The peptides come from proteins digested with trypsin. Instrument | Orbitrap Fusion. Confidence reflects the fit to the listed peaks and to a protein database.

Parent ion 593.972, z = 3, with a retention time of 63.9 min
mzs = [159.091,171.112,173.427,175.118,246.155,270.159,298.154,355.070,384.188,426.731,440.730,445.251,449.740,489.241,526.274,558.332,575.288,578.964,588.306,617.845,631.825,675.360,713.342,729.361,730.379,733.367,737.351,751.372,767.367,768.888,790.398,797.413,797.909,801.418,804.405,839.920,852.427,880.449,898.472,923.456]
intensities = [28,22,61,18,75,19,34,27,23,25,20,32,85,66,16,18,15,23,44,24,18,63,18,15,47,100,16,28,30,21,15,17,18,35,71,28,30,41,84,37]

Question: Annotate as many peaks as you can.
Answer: 175.12 is y1, 246.16 is y2, 489.24 is y5, 588.31 is y6, 751.37 is y7, 852.43 is y8, 923.46 is y9, 526.27 is y10(2+), 733.37 is y14(2+), 797.41 is y15(2+), 729.36 is b6, 298.15 is b2-NH3, 159.09 is imm(W), 797.91 is y15(2+) M+1

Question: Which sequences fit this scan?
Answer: WKDEGIKATYVGADAR (confidence 99%)
Likely also present: HIGKDTDIPAGDIGVGGR [z=3] - 445.25 is y5, 558.33 is y6, 730.38 is y8, 767.37 is b7, 801.42 is y9, 880.45 is b8, 898.47 is y10